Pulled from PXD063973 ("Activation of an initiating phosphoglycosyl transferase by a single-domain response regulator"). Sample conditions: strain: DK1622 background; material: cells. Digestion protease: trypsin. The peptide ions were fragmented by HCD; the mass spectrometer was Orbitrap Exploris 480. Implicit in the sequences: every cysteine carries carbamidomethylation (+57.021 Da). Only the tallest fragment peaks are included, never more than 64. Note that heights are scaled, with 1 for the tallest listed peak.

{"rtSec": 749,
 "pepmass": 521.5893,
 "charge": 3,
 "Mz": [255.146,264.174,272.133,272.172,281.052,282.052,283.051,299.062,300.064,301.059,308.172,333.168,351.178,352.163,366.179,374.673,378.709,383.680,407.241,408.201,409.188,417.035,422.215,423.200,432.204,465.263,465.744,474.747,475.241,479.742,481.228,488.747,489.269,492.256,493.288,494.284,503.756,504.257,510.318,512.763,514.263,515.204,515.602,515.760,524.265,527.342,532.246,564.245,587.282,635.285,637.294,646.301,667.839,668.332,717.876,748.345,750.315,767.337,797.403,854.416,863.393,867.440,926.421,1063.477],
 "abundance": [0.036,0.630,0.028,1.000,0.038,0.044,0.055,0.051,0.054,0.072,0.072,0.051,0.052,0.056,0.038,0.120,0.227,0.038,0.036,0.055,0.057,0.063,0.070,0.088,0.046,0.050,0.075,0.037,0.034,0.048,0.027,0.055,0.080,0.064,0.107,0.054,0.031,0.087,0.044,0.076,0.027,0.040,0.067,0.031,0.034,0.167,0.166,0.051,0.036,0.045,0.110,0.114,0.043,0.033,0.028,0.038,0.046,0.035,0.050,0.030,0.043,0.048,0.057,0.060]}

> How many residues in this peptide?
Length: 13 residues.

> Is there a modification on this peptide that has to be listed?
No modification to report.

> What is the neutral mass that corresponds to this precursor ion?
Taking the proton mass 1.00728 off the m/z and then multiplying by 3 gives 1561.746 Da.

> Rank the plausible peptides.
{"EVHERDPLAEDPR": "99%"}

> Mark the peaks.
{"y2-NH3": 255.146, "y2": 272.172, "b3": 366.179, "b6-H2O²⁺": 374.673, "b6²⁺": 383.680, "b7-H2O²⁺": 423.200, "b7²⁺": 432.204, "b8-H2O²⁺": 479.742, "b8²⁺": 488.747, "b9-NH3²⁺": 515.760, "b9²⁺": 524.265, "y5": 587.282, "b11-H2O²⁺": 637.294, "b11²⁺": 646.301, "y11²⁺": 667.839, "b6-H2O": 748.345, "y7": 797.403, "b7": 863.393}

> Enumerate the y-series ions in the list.
y2, y5, y7 and y11.

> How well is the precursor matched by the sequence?
The theoretical m/z is 521.5901, which gives an error of -1.5 ppm.

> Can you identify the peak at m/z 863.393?
The signal at m/z 863.393 is annotated b7: the first 7 residues (EVHERDP), charge 1+.

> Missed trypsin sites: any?
1 skipped, after R5.